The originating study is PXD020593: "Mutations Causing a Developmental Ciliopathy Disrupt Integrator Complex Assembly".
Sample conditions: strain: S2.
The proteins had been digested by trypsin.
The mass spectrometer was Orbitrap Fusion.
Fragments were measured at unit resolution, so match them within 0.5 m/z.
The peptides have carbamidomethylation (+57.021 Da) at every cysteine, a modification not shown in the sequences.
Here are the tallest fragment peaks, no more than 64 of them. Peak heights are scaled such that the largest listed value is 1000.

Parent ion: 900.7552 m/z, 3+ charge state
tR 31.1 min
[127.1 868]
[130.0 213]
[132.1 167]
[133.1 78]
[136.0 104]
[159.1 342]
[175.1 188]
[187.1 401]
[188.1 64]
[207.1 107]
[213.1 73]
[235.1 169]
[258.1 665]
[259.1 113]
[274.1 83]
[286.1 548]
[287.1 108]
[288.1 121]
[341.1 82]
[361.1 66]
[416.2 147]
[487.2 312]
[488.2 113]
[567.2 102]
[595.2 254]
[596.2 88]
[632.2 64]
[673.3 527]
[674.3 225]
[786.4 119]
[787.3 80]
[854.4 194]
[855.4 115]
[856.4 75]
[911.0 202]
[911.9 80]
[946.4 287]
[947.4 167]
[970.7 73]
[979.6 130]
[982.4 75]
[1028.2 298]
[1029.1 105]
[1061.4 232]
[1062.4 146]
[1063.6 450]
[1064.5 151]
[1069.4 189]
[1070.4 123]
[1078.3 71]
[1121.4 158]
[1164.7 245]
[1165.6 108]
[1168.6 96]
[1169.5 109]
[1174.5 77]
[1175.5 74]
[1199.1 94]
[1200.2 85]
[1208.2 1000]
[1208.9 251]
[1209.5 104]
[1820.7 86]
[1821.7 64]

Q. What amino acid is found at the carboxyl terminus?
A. Arginine, i.e. R.

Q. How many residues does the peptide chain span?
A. Residue count: 22.

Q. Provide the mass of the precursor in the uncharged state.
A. In daltons, 2699.244, from (m/z − 1.00728) × 3.

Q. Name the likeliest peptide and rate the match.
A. VWSSDAPHPQEEYLDCLWAQIR (very strong)

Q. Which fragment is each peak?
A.
175.1	y1+
288.1	y2+
416.2	y3+
487.2	y4+
673.3	y5+
786.4	y6+
946.4	y7+
1061.4	y8+
1174.5	y9+
1820.7	y14+
911.0	y14++
979.6	y15++
1028.2	y16++
1063.6	y17++
1121.4	y18++
1164.7	y19++
1208.2	y20++
286.1	b2+
187.1	b3++
1199.1	y20-H2O++
258.1	a2+
136.0	immonium Y
159.1	immonium W
488.2	y4+ isotope
674.3	y5+ isotope
947.4	y7+ isotope
1062.4	y8+ isotope
1821.7	y14+ isotope

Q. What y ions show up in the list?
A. y1, y2, y3, y4, y5, y6, y7, y8, y9, y14, y15, y16, y17, y18, y19 and y20.

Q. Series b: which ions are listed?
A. b2 and b3.

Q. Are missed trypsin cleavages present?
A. There are none.